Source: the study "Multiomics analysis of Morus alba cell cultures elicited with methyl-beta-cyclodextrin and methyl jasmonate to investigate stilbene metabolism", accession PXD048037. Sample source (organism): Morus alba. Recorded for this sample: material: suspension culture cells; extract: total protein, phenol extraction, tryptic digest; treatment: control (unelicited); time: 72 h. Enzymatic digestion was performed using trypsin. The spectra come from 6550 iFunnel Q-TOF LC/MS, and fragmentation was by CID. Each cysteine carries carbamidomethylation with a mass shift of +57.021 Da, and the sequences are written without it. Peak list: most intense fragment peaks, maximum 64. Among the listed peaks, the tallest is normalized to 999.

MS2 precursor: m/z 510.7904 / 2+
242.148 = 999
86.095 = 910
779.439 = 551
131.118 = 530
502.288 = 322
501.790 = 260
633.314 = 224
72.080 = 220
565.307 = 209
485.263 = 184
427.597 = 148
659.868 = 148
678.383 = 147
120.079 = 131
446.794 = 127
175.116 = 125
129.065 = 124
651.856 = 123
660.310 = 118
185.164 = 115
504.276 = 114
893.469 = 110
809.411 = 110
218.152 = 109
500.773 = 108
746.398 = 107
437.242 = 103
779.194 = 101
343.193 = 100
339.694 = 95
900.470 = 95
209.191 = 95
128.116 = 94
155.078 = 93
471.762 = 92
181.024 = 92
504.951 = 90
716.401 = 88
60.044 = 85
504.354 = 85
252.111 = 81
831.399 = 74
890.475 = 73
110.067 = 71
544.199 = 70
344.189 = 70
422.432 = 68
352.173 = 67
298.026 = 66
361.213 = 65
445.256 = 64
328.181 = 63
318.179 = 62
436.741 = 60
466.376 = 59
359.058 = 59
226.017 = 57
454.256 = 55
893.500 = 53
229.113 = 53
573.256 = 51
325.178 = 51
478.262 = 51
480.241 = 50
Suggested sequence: LQTLQYVR
How sure: fairly high, 90%
Mods: none
Calculated mass: 1019.5764 Da
Mass error: -9.9 ppm
Backbone bonds with an ion: 6 of 7
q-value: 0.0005
Measured neutral mass: 1019.566 Da
Residues whose order the peaks leave open: Y6-V7
Peaks accounted for:
ion	m/z
b2+	242.148
imm. L/I	86.095
y6+	779.439
precursor-NH3++	502.288
precursor-H2O++	501.790
imm. V	72.080
y4+	565.307
y5+	678.383
y1+	175.116
internal-LQYV	504.276
y3+	437.242
b3+	343.193
y5++	339.694
y7-NH3+	890.475
y7-H2O++	445.256
y7++	454.256
b3-H2O+	325.178